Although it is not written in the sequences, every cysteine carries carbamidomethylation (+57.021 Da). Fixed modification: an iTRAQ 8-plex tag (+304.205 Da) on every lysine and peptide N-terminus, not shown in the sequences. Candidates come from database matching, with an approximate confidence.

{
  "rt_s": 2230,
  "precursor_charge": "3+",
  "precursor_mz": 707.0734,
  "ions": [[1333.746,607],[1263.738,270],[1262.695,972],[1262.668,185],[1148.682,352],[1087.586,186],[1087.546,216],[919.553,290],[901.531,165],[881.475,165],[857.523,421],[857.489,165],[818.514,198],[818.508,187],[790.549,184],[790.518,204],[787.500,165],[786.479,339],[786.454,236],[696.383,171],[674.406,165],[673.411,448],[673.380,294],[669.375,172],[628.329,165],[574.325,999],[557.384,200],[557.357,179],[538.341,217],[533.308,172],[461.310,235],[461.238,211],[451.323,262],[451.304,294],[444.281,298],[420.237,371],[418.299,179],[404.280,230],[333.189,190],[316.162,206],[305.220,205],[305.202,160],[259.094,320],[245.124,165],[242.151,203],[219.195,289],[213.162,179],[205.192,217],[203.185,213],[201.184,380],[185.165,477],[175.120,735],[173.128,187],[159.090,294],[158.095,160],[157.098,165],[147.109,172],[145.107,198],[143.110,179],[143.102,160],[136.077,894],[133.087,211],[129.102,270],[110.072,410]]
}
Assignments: 158.095 = y1-NH3 | 175.120 = y1 | 245.124 = y2-NH3 | 316.162 = y3-NH3 | 333.189 = y3 | 461.238 = y4 | 461.310 = b1 | 574.325 = y5 | 673.411 = y6 | 786.479 = y7 | 790.518 = a4 | 818.514 = b4 | 857.523 = y8 | 919.553 = b5 | 1087.586 = y10 | 1262.695 = b8 | 1333.746 = b9
Proposed peptide: RLPFTLDDALVLQASR
Confidence in the match: 0.99
Precursor error: -5.7 ppm; Share of listed intensity explained: 36%; Cleavages seen: 11 of 15; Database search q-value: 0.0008; Neutral mass: 2118.198 Da

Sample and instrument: The sample derives from Felis catus. Conditions of this sample: time: 7 days post-infection. Protease: trypsin. What were the spectra measured on? TripleTOF 5600.